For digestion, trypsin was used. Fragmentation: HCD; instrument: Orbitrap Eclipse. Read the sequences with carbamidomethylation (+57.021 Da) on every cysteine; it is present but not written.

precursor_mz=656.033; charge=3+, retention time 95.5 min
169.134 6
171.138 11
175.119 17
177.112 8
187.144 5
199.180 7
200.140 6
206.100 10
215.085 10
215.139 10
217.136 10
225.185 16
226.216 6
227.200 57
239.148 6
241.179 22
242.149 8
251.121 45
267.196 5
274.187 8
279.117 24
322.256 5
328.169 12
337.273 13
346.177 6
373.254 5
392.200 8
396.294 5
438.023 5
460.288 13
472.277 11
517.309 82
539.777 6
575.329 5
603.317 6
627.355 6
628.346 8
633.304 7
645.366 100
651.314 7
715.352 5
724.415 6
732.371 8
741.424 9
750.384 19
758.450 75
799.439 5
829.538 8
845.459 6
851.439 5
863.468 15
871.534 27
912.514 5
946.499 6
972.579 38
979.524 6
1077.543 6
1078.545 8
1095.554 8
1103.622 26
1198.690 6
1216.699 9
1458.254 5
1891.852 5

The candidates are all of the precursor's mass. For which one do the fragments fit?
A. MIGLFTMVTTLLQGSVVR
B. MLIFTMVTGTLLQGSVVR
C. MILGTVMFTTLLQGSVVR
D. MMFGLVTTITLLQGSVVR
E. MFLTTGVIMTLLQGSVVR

E, sequence MFLTTGVIMTLLQGSVVR.

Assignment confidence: firm
Identified fragments: 175.119: y(1), 187.144: internal LT-CO, 215.139: internal LT, 242.149: internal LQ, 251.121: a(2), 274.187: y(2), 279.117: b(2), 328.169: internal IMT-H2O, 346.177: internal IMT, 373.254: y(3), 392.200: b(3), 460.288: y(4), 517.309: y(5), 627.355: y(6)-H2O, 628.346: y(6)-NH3, 633.304: b(6)-H2O, 645.366: y(6), 651.314: b(6), 732.371: b(7)-H2O, 741.424: y(7)-NH3, 750.384: b(7), 758.450: y(7), 845.459: b(8)-H2O, 863.468: b(8), 871.534: y(8), 972.579: y(9), 1077.543: b(10)-H2O, 1095.554: b(10), 1103.622: y(10), 1198.690: y(11)-H2O, 1216.699: y(11)